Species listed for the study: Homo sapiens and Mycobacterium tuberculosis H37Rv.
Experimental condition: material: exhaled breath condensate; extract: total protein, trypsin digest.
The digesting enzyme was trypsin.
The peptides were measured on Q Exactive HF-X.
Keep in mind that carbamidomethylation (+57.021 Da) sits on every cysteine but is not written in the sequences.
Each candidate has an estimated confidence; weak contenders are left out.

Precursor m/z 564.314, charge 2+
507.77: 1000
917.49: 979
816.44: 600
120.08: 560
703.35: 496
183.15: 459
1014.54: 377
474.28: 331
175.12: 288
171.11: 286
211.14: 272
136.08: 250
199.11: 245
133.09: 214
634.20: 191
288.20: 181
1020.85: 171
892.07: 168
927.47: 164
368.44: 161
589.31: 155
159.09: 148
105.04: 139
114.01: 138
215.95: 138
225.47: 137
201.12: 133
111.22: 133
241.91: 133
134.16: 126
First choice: LPTLNDWLR
ID confidence: 0.99
Molecular formula: C52H82N14O14 | Calculated mass: 1126.6135 Da | Share of listed intensity explained: 66% | Bond coverage: 8 of 8 | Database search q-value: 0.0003 | Protein match: Conserved protein (Rv1118c, O06570) | Residues: 196-204 | Species: Mycobacterium tuberculosis | Order not fixed by the main ion series: none
Matched peaks: 175.12 is y1 +R | 288.20 is y2 +L | 474.28 is y3 +W | 589.31 is y4 +D | 703.35 is y5 +N | 816.44 is y6 +L | 917.49 is y7 +T | 1014.54 is y8 +P | 507.77 is y8²⁺ | 211.14 is b2 +LP | 183.15 is a2 | 171.11 is internal-PT-CO | 199.11 is internal-PT | 159.09 is W immonium